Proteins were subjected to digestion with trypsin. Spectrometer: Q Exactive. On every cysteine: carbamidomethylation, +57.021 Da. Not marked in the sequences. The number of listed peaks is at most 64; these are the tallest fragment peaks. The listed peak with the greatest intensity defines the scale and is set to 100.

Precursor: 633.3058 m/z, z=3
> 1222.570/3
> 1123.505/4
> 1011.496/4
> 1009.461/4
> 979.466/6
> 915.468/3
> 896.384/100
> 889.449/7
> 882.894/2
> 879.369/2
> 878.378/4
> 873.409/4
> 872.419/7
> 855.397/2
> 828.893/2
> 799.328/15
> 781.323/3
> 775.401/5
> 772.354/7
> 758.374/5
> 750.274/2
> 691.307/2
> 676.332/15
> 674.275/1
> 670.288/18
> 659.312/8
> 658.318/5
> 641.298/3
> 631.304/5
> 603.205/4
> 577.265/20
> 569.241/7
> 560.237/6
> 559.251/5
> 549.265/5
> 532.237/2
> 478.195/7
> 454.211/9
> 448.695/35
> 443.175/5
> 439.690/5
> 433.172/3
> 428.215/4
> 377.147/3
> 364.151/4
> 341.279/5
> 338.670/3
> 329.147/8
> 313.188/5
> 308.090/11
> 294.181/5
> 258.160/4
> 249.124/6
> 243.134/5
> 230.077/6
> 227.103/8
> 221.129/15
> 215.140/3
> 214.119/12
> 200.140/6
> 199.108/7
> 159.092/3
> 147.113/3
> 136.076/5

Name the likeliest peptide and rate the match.
TFDNVVVNLPETDCFK
Assignment confidence: 0.99

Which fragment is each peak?
147.113 -> y1, 199.108 -> PE-CO internal, 214.119 -> NV internal, 221.129 -> a2, 227.103 -> PE internal, 230.077 -> DN internal, 249.124 -> b2, 294.181 -> y2, 313.188 -> NVV internal, 329.147 -> DNV internal, 364.151 -> b3, 377.147 -> FDN internal, 428.215 -> DNVV internal, 439.690 -> y7-H2O^2+, 443.175 -> PETD internal, 448.695 -> y7^2+, 454.211 -> y3, 478.195 -> b4, 549.265 -> a5, 559.251 -> b5-H2O, 560.237 -> b5-NH3, 569.241 -> y4, 577.265 -> b5, 603.205 -> PETDC internal, 658.318 -> b6-H2O, 659.312 -> b6-NH3, 670.288 -> y5, 676.332 -> b6, 750.274 -> PETDCF internal, 758.374 -> b7-NH3, 775.401 -> b7, 781.323 -> y6-H2O, 799.328 -> y6, 872.419 -> b8-NH3, 878.378 -> y7-H2O, 889.449 -> b8, 896.384 -> y7, 1009.461 -> y8, 1123.505 -> y9, 1222.570 -> y10